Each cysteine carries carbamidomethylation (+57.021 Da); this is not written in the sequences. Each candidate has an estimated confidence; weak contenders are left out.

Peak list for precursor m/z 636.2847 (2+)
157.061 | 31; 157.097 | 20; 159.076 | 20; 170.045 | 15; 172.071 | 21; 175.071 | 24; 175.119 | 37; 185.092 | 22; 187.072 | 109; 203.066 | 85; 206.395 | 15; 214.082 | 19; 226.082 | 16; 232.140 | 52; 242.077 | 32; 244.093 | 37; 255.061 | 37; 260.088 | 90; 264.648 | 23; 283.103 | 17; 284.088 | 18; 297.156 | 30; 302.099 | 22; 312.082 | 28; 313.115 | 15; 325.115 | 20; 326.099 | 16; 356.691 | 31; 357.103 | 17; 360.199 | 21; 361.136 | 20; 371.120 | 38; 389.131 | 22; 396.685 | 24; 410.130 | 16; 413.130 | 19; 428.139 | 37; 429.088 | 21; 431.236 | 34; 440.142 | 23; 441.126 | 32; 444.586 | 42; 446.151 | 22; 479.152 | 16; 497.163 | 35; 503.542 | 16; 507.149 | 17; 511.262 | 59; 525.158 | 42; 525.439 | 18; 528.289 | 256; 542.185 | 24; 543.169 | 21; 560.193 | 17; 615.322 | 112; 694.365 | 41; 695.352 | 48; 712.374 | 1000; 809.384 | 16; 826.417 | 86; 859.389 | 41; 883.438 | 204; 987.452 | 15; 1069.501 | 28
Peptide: SDGEGNPSPAQGR (confidence 99%)
Modifications: none | Elemental formula: C49H78N18O22 | Precursor mass error: +0.8 ppm | Matched intensity: 82% | Source protein: Collagen alpha-1(XII) chain (COL12A1, Q99715) | Position in protein: 2009-2021 | Species: Homo sapiens | Observed mass: 1270.555 Da | Residues the ladder does not order: S1-D2
Fragment annotation: int. PS-CO = 157.097; int. GE-CO = 159.076; int. GN = 172.071; a2 = 175.071; y1 = 175.119; int. PS = 185.092; int. GE = 187.072; b2 = 203.066; int. GEG-H2O = 226.082; y2 = 232.140; b3-H2O = 242.077; int. GEG = 244.093; b3 = 260.088; int. DGE-H2O = 284.088; int. PAQ = 297.156; int. DGE = 302.099; y7^2 = 356.691; y3 = 360.199; a4 = 361.136; b4-H2O = 371.120; b4 = 389.131; b5-H2O = 428.139; y4 = 431.236; b5 = 446.151; y5-NH3 = 511.262; y5 = 528.289; b6-H2O = 542.185; b6-NH3 = 543.169; b6 = 560.193; y6 = 615.322; y7-H2O = 694.365; y7-NH3 = 695.352; y7 = 712.374; y8-NH3 = 809.384; y8 = 826.417; y9 = 883.438; y11 = 1069.501

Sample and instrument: The sample material stems from Homo sapiens. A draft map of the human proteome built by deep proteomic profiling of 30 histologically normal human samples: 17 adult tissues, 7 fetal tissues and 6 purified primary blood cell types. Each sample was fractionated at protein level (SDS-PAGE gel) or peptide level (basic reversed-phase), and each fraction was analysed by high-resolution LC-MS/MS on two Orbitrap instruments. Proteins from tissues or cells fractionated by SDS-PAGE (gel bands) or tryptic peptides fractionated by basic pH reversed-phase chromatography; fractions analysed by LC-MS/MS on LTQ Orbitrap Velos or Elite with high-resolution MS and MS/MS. Experimental condition: clinical group: histologically normal; time: adult; material: esophagus; extract: basic reversed-phase peptide fractionation; method: basic reversed-phase fractionation, LTQ Orbitrap Elite; fraction: 19. Fragmentation = HCD.